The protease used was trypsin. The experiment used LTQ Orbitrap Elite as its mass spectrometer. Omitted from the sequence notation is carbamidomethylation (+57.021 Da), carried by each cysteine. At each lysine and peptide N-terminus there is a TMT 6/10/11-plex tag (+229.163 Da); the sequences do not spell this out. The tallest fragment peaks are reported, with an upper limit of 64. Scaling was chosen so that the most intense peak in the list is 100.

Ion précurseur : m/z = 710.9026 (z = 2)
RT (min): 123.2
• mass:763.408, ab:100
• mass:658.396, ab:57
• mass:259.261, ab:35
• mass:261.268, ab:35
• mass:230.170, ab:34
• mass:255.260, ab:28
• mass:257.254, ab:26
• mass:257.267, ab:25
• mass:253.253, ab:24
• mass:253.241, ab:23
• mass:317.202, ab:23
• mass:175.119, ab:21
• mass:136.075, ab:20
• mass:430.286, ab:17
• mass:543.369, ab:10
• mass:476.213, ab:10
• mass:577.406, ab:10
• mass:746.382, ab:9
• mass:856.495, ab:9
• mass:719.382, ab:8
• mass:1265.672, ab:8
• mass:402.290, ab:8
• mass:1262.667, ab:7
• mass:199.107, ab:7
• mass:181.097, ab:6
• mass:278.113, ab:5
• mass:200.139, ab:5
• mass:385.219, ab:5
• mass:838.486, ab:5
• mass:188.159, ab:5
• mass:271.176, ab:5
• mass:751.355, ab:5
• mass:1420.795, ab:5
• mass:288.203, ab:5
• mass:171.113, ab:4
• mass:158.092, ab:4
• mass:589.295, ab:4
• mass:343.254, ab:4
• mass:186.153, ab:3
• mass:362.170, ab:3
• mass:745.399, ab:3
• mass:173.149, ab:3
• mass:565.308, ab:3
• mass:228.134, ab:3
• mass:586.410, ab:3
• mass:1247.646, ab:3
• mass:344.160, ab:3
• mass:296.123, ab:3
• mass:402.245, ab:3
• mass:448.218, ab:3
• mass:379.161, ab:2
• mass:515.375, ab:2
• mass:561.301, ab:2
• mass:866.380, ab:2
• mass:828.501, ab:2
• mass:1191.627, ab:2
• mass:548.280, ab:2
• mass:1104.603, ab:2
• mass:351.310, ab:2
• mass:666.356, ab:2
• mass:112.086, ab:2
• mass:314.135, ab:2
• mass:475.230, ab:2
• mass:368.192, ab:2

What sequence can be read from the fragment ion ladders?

The precursor has m/z 710.9026 and charge 2+, which gives a neutral mass of 1419.791 Da.

y series from the C-terminal end, starting value H2O + H+ (19.018):
y1 175.119: +156.101 = R
y2 288.203: +113.084 = L/I
y3 402.245: +114.042 = N
y4 565.308: +163.063 = Y
y5 666.356: +101.048 = T
y6 763.408: +97.052 = P
y? 1104.603: +341.195 = residues not identified by this step
What remains between the final y ion and the whole peptide (MH+)? 316.19 = S with the terminal +229.16

b ions, from the N-terminus, starting at a proton (1.007):
b1 317.202: +316.195 = S with the terminal +229.16
b2 430.286: +113.084 = L/I
b3 543.369: +113.083 = L/I
b4 658.396: +115.027 = D
b6 856.495: +198.099 = maybe P + T; order not shown

Calculated mass 1419.792 Da; matched peptide SLLDPTYNIR. The masses do not tell L from I, so that choice is not read from the ladders.

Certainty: very strong
Peaks accounted for:
112.09	immonium R-17
136.08	immonium Y
158.09	y1-17
171.11	int. PT-28
175.12	y1
181.10	int. PT-18
199.11	int. PT
200.14	int. NI-28
228.13	int. NI
230.17	whole tag
271.18	y2-17
278.11	int. YN
288.20	y2
296.12	int. DPT-18
314.14	int. DPT
317.20	b1
344.16	int. PTY-18
362.17	int. PTY
379.16	int. TYN
385.22	y3-17
402.25	y3
402.29	a2
430.29	b2
476.21	int. PTYN
515.38	a3
543.37	b3
548.28	y4-17
565.31	y4
589.30	int. PTYNI
658.40	b4
666.36	y5
745.40	y6-18
746.38	y6-17
763.41	y6
828.50	a6
838.49	b6-18
856.50	b6
1104.60	y9
1420.80	p